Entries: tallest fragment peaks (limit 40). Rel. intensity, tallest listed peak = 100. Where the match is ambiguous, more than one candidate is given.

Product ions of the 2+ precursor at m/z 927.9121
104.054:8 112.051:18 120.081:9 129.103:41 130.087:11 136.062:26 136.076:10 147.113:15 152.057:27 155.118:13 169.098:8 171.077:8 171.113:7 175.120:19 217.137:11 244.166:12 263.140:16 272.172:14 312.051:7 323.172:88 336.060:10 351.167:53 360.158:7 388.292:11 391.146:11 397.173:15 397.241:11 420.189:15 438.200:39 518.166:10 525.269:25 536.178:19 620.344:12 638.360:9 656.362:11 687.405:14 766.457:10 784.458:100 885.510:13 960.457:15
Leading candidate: [-17.0265]-QGS[+79.9663]ISSTDMTPPSDKLK, likely; or [-17.0265]-QGSIS[+79.9663]STDMTPPSDKLK, unlikely
The fragments leave the site open.
Annotated peaks (top candidate): immonium M 104.05 | y1-H2O 129.10 | y1-NH3 130.09 | y1 147.11 | b3 336.06 | b4-H3PO4 351.17 | y3 388.29 | internal SSTD 391.15 | internal PPSD 397.17 | b5-H3PO4 438.20 | b5-H2O 518.17 | internal PPSDK 525.27 | b5 536.18 | y6 687.41 | y7 784.46 | y8 885.51

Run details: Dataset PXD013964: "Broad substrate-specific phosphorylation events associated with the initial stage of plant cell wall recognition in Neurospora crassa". Sample: Neurospora crassa. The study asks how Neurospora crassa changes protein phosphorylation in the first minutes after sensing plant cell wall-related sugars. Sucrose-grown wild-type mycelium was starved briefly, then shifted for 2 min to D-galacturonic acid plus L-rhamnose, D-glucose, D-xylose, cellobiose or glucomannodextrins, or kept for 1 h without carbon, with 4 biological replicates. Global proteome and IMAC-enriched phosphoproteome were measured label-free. Recorded for this sample: strain: FGSC 2489; genotype: wild type; medium: Vogel's salts, pre-grown on 2% sucrose; treatment: D-xylose; dose: 2 mM; time: 2 minute; extract: IMAC phosphopeptide enrichment. Digestion enzyme: trypsin. Mass spectrometer used: Q Exactive.